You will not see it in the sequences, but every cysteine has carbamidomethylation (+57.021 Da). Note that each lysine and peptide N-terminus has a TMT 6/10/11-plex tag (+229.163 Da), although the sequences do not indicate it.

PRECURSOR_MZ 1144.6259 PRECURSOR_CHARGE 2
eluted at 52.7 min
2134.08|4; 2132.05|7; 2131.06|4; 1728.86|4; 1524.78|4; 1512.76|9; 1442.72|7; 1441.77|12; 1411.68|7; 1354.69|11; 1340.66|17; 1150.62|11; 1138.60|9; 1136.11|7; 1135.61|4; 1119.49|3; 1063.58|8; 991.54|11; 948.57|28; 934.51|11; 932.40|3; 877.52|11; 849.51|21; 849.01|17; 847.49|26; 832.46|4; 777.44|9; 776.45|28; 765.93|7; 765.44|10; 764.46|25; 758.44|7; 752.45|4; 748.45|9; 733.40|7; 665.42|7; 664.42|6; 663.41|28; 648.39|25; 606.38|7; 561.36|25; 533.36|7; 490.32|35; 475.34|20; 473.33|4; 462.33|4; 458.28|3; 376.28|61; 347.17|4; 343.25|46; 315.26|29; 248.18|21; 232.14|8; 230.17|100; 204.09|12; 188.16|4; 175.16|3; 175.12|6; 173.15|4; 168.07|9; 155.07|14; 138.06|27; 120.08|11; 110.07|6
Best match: IFASQASGFSDALTGMVK 99%
Formula: C97[13C]8H168N22[15N]2O30S
Calculated monoisotopic mass: 2287.2288 Da
Share of listed intensity explained: 70%
Bonds covered: 16 of 17
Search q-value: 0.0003
Residues the ladder does not order: S10-D11
Peak assignments: y1 376.28, y2 475.34, y3 606.38, y4 663.41, y5 764.46, y6 877.52, y7 948.57, y9 1150.62, y12 1441.77, y13 1512.76, b1 343.25, b2 490.32, b3 561.36, b4 648.39, b5 776.45, b6 847.49, b7 934.51, b8 991.54, b9 1138.60, b11 1340.66, b12 1411.68, b13 1524.78, b5-H2O 758.44, a1 315.26, a2 462.33, a3 533.36, a5 748.45, precursor-H2O++ 1135.61, precursor-NH3++ 1136.11, imm(F) 120.08, tag ion 230.17

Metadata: The sample was prepared from Homo sapiens. The sample was digested using trypsin. The peptide ions were fragmented by HCD; the mass spectrometer was Q Exactive.